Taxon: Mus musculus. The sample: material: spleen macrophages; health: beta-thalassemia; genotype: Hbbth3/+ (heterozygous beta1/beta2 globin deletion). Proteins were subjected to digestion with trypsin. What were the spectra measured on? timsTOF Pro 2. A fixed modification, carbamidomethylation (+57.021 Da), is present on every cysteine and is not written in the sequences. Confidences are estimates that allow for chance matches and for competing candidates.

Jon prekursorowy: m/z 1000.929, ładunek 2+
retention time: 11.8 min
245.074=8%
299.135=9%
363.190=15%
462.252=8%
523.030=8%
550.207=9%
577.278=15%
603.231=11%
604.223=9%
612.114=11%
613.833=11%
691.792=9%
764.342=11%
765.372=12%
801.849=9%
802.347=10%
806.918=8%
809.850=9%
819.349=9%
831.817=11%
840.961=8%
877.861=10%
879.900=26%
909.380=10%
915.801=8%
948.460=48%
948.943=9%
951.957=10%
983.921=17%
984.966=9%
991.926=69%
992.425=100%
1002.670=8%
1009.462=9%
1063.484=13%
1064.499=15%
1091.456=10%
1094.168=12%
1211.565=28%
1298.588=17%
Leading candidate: EDTQETSFN[Deamidated]DKQDVSEK (confidence 95%)
Mods: deamidation on N9
Calculated monoisotopic mass: 1999.8494 Da
Cleavages seen: 8 of 16
From protein: Neutrophilic granule protein (Ngp, O08692)
Species: Mus musculus
Order not shown by the fragments: E1-D2, T3-Q4, T6-F8, D10-Q12, S15-K17
Annotated peaks: {"b2": 245.074, "y3": 363.190, "y4": 462.252, "y5": 577.278, "b5": 603.231, "y13++": 764.342, "y8": 948.460, "p-H2O++": 991.926, "p-NH3++": 992.425, "y9": 1063.484}